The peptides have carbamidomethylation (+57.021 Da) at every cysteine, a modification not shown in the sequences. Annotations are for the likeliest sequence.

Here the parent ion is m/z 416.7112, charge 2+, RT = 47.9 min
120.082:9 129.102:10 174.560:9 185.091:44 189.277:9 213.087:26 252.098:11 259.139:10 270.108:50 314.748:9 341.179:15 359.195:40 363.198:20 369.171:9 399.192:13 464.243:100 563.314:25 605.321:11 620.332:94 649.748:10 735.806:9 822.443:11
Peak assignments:
| m/z | ion |
|---|---|
| 363.198 | y3 +STR |
| 464.243 | y4 +T |
| 563.314 | y5 +V |
| 620.332 | y6 +G |
| 359.195 | y7 2+ +P |
| 213.087 | b2 +DP |
| 270.108 | b3 +G |
| 369.171 | b4 +V |
| 259.139 | y2-NH3 |
| 252.098 | b3-H2O |
| 185.091 | a2 |
| 341.179 | a4 |
Possible peptides:
1. DPGVTSTR (confident, 99%)
Modified residues: none
Elemental formula: C33H57N11O14
Calculated monoisotopic mass: 831.4086 Da
Error: -1.0 ppm
Share of listed intensity explained: 82%
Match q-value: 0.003
Organism: Caenorhabditis elegans
Termini: one end was not made by the enzyme

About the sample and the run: Taxonomy: Caenorhabditis elegans. Sample conditions: material: embryos; treatment: heat stress (26 °C); extract: GFP-Trap immunoprecipitation. Protease: trypsin. Setup: Orbitrap Exploris 480, HCD.